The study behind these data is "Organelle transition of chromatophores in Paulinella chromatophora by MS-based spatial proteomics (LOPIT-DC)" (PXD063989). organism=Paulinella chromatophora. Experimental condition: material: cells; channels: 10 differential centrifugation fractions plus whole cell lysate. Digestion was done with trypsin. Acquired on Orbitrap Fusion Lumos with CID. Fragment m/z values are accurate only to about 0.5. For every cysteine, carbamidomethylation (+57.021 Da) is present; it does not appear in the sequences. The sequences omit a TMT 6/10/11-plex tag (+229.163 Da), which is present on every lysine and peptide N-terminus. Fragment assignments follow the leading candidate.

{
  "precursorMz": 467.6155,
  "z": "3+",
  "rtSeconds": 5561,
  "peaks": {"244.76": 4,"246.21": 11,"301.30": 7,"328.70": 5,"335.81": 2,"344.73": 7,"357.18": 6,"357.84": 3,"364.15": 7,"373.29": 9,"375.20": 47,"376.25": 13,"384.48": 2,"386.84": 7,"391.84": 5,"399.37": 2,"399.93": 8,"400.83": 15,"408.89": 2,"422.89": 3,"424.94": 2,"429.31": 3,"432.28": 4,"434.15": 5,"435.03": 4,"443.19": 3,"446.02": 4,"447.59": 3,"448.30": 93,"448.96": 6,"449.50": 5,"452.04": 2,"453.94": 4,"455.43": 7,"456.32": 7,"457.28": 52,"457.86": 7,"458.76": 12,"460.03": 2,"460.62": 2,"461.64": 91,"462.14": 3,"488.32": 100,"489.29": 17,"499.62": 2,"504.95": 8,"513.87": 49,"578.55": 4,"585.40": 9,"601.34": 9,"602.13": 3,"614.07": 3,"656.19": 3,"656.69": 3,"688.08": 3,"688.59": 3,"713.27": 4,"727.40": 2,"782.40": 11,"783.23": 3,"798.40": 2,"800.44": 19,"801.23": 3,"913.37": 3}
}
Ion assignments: 246.21 (y2), 301.30 (y5^2), 344.73 (y6^2), 373.29 (y7^2), 375.20 (y3), 376.25 (y3 M+1), 400.83 (b6^2), 408.89 (y8^2), 448.30 (b7-18^2), 457.28 (b7^2), 461.64 (precursor-18^3), 488.32 (y4), 489.29 (y4 M+1), 504.95 (b8-18^2), 513.87 (b8^2), 585.40 (b3), 601.34 (y5), 782.40 (b6-18), 783.23 (b6-18 M+1), 800.44 (b6)
Matches:
1. LLEAGSLIEAR [very strong, 99%]
Modified residues: only the fixed ones | Formula: C59[13C]4H110N15[15N]O19 | Calculated monoisotopic mass: 1399.8238 Da | Bonds covered: 7 of 10 | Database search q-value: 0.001 | Observed mass: 1399.825 Da | Order not shown by the fragments: L1-E3, A10-R11